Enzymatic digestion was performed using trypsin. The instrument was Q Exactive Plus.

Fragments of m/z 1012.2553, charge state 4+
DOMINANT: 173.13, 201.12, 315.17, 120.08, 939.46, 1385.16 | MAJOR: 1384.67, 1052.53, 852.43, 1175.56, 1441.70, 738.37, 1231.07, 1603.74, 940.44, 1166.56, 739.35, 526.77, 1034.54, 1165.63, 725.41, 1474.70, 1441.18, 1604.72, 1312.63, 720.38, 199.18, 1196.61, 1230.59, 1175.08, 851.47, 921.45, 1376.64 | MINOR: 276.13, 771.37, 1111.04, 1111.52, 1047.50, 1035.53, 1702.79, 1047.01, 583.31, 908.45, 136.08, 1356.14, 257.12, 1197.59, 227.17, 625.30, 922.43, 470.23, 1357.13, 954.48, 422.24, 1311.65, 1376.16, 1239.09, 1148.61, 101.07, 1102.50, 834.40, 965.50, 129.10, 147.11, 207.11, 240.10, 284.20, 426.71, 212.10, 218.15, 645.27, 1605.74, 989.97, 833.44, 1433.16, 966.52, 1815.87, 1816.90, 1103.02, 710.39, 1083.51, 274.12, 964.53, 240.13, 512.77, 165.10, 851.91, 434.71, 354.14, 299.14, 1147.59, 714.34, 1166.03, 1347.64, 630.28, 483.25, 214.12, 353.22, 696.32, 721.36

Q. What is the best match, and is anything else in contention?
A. {"TVNPSGGTGPAIILGSFQQQNYLVEYDLENDRFGFAK": "confident"}

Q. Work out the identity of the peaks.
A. 173.13 [a2], 201.12 [b2], 315.17 [b3], 120.08 [immonium F], 939.46 [b11], 1384.67 [y23++], 1052.53 [b12], 1603.74 [y13], 1166.56 [y19-NH3++], 1034.54 [b12-H2O], 1165.63 [b13], 725.41 [y6], 1474.70 [y12], 1441.18 [y24++], 1312.63 [y21++], 199.18 [internal II-CO], 1196.61 [y10], 1230.59 [y20-NH3++], 1175.08 [y19++], 921.45 [b11-H2O], 276.13 [internal FQ], 771.37 [b9], 1111.04 [y18++], 1035.53 [b12-NH3], 1702.79 [y14], 1047.01 [y17++], 908.45 [y15++], 136.08 [immonium Y], 1356.14 [y22++], 257.12 [internal QQ], 227.17 [internal II], 922.43 [b11-NH3], 954.48 [y8], 422.24 [y4], 1311.65 [y11], 1376.16 [y23-NH3++], 1239.09 [y20++], 1148.61 [b13-NH3], 101.07 [immonium Q], 1102.50 [y18-NH3++], 129.10 [y1-H2O], 147.11 [y1], 284.20 [internal ILG], 212.10 [internal NP], 218.15 [y2], 989.97 [y16++], 1815.87 [y15], 1083.51 [y9], 851.91 [y14++], 299.14 [internal NPS], 1147.59 [b13-H2O], 714.34 [b8], 1347.64 [y22-NH3++], 696.32 [b8-H2O]

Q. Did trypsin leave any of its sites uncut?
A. 1 (after R32).